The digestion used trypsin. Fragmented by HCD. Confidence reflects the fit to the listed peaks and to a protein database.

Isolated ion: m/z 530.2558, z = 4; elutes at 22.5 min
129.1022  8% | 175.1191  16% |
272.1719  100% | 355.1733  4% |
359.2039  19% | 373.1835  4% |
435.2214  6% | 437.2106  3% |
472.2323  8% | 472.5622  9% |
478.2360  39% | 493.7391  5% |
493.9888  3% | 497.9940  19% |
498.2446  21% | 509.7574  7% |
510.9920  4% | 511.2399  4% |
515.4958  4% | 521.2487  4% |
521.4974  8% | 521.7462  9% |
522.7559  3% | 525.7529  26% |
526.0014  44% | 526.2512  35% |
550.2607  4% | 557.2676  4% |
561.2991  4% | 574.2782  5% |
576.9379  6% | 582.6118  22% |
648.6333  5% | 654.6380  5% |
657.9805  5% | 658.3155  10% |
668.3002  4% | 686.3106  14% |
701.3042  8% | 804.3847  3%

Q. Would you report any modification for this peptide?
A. No.

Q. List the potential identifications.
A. ESRPSEEREWDREKER
Conf.: 99%

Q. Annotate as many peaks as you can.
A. 175.1191 [y1+], 561.2991 [y4+], 359.2039 [y5++], 509.7574 [y7++], 574.2782 [y8++], 435.2214 [y9+++], 478.2360 [y10+++], 521.2487 [y11+++], 550.2607 [y12+++], 582.6118 [y13+++], 437.2106 [y13++++], 497.9940 [y15++++], 373.1835 [b3+], 557.2676 [b5+], 686.3106 [b6+], 701.3042 [b11++], 648.6333 [b15+++], 355.1733 [b3-H2O+], 668.3002 [b6-H2O+], 658.3155 [a6+], 525.7529 [prec-H2O++++], 526.0014 [prec-NH3++++], 472.2323 [int. REW], 498.2446 [y15++++ isotope], 526.2512 [prec-NH3++++ isotope]